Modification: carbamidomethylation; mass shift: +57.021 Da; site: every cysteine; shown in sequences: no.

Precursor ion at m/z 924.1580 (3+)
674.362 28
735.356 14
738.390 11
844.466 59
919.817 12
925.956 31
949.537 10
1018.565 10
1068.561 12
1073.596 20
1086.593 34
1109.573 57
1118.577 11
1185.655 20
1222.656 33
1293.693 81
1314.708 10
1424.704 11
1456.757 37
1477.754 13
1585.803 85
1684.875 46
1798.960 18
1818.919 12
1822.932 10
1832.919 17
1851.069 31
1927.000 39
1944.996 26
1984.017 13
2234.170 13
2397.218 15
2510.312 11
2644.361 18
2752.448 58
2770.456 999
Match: KPVSHSTVLCIAYEVLEGLHYLNK [high, 99%]
Modified residues: only the fixed ones | Molecular formula: C126H200N32O36S | Error: -0.1 ppm | Explained intensity: 83% | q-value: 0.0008 | Protein match: TBC domain-containing protein kinase-like protein (Tbck, Q8BM85) | Residues: 86-109
Identified fragments:
674.36 → y(5)
844.47 → y(7)
1086.59 → y(9)
1185.66 → y(10)
1314.71 → y(11)
1477.75 → y(12)
949.54 → b(9)
1109.57 → b(10)
1222.66 → b(11)
1293.69 → b(12)
1456.76 → b(13)
1585.80 → b(14)
1684.88 → b(15)
1927.00 → b(17)
1984.02 → b(18)
2234.17 → b(20)
2397.22 → b(21)
2510.31 → b(22)
2770.46 → p

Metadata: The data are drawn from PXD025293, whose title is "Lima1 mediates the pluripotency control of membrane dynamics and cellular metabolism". In terms of species, the sample is from Mus musculus. Experimental condition: treatment: proximity-dependent biotinylation of Lima1 interactors; extract: anti-biotin antibody enrichment of biotinylated peptides. Proteins were subjected to digestion with trypsin. Tandem mass spectra were obtained on timsTOF Pro. Peaks come from MaxQuant's processed lists, in which most multiply charged fragments are given as 1+.